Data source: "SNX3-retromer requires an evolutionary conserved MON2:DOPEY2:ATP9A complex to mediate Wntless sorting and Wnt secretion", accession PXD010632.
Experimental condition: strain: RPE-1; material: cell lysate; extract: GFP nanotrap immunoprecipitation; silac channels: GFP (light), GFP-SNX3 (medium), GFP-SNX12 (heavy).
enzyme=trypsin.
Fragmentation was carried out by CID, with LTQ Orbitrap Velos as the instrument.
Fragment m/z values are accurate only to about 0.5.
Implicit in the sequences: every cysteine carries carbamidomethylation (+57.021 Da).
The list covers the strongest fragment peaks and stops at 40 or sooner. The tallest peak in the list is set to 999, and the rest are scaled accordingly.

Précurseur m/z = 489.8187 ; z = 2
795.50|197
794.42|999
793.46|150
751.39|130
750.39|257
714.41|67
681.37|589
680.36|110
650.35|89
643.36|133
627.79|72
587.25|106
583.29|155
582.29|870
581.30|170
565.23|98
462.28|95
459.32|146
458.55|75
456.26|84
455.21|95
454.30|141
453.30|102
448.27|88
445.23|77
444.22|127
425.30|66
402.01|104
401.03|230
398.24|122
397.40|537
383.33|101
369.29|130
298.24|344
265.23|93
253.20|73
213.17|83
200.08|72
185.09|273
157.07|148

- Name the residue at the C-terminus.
  Lysine, symbol K.

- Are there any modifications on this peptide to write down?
  Yes, specifically a SILAC label on K9.

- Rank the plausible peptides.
  AILVVFANK[Label:2H(4)] [near certain]

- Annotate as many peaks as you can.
  265.23 y2, 582.29 y5, 681.37 y6, 794.42 y7, 454.30 y8++, 185.09 b2, 298.24 b3, 643.36 b6, 714.41 b7, 565.23 y5-NH3, 157.07 a2, 369.29 a4, 397.40 b4 or y7++, 583.29 y5 13C, 795.50 y7 13C